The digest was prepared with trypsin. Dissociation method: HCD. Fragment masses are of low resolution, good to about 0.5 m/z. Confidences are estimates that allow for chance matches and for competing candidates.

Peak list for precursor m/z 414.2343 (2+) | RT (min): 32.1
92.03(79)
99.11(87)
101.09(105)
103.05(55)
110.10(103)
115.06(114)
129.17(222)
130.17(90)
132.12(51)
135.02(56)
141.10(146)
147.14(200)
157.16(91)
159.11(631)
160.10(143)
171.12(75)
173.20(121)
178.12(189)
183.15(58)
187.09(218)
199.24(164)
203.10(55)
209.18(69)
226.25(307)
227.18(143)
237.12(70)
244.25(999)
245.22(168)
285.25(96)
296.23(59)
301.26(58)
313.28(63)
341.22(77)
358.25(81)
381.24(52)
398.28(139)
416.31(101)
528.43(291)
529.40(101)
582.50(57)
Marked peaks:
* 147.14 = y1 +K
* 244.25 = y2 +P
* 358.25 = y3 +N
* 528.43 = y5 +LG
* 187.09 = b2 +DA
* 129.17 = y1-18
* 226.25 = y2-18
* 341.22 = y3-17
* 398.28 = y4-17
* 159.11 = a2
* 529.40 = y5 M+1
Ranked matches:
1) DAILGNPK, 0.99
Chemical formula: C36H62N10O12; Calculated mass: 826.4549 Da; Precursor error: -1.0 ppm; Measured neutral mass: 826.454 Da; Cleavage: one end was not made by the enzyme; Order not shown by the fragments: D1-A2, L4-G5